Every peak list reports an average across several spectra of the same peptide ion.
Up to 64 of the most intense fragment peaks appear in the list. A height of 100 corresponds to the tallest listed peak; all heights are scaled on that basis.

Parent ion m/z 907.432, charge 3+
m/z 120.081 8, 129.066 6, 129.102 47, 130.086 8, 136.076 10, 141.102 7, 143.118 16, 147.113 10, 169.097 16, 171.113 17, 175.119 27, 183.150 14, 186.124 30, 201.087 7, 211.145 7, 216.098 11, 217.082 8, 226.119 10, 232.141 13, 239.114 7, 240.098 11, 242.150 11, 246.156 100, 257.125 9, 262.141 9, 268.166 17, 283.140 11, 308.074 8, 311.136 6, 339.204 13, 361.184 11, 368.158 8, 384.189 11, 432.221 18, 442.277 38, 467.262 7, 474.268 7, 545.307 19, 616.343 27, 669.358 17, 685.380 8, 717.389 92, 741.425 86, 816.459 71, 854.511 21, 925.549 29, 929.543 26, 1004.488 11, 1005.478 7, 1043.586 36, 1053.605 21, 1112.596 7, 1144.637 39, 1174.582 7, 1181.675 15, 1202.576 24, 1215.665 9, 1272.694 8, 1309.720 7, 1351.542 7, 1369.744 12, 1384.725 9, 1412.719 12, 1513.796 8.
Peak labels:
129.066: GA internal
141.102: PA-CO internal
143.118: AV-CO internal
169.097: PA internal
171.113: AV internal
175.119: y1
186.124: GK internal
216.098: TN internal
217.082: b2
226.119: PGA internal
246.156: y2
268.166: PAV internal
283.140: GPGA internal
308.074: C(cam)M(ox) internal
361.184: y3
384.189: b4-H2O
432.221: y4
545.307: y5
616.343: y6
669.358: b7
685.380: y14^2
717.389: y7
816.459: y8
929.543: y9
1043.586: y10
1144.637: y11
1215.665: y12
1272.694: y13
1351.542: b13
1369.744: y14
1513.796: y16
Peptide call: TDGKPAVC(cam)M(ox)AC(cam)SGPGATNLVTAIADAR
Posterior probability: 99%
PTMs: carbamidomethylation on C8, oxidation on M9 and carbamidomethylation on C11
Matched intensity: 58%
Backbone bonds with an ion: 17 of 26
Protein: Acetolactate synthase isozyme 1 large subunit (ilvB, P08142)
Location: 73-99
Residues whose order the peaks leave open: T1-D2, G3-V7, C8-C11, S12-G13

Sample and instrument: Sample source (organism): Escherichia coli. The method of fragmentation was HCD.